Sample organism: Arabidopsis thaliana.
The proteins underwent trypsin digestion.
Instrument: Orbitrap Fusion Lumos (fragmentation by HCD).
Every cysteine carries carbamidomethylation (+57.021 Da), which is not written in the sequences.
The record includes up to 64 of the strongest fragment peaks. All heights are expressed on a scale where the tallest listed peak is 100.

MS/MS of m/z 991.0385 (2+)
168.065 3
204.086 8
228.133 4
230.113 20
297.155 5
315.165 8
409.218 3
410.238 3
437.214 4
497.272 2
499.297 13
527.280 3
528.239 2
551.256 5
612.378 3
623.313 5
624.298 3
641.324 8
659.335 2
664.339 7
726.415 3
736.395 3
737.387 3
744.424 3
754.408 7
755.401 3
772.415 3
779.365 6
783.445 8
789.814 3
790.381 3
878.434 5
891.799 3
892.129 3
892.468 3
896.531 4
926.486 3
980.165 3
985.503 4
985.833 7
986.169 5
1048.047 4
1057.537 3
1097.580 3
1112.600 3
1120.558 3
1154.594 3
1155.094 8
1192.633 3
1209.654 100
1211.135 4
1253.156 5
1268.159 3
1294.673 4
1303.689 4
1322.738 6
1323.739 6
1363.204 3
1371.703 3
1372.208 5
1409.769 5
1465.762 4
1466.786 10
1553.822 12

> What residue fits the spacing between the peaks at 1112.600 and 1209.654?
The gap equals 97.054 and corresponds to proline (P), which has a residue mass of 97.053.

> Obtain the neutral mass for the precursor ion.
That works out to 1980.062 Da: (m/z − 1.00728) × 2.

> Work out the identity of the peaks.
m/z 499.297: y4
m/z 612.378: y5 +L
m/z 783.445: y7 +GN
m/z 896.531: y8 +I
m/z 1112.600: y10 +SE
m/z 1209.654: y11 +P
m/z 1322.738: y12 +I
m/z 1409.769: y13 +S
m/z 1466.786: y14 +G
m/z 1553.822: y15 +S
m/z 228.133: b2 +IN
m/z 315.165: b3 +S
m/z 659.335: b7
m/z 772.415: b8 +I
m/z 1192.633: y11-NH3
m/z 297.155: b3-H2O
m/z 410.238: b4-H2O
m/z 497.272: b5-H2O
m/z 641.324: b7-H2O
m/z 754.408: b8-H2O
m/z 744.424: a8
m/z 1323.739: y12 M+1

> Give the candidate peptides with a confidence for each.
INSLSGSIPSEIGNLPNLR
Confidence: 0.99

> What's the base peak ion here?
You are looking at y11 at m/z 1209.654, which corresponds to the last 11 residues (PSEIGNLPNLR), charge 1+.

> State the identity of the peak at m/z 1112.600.
mz=1112.600; ion=y10; description=the last 10 residues (SEIGNLPNLR), charge 1+

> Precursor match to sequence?
Theoretical m/z = 991.0393, thus error = -0.8 ppm.

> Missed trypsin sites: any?
No missed cleavages.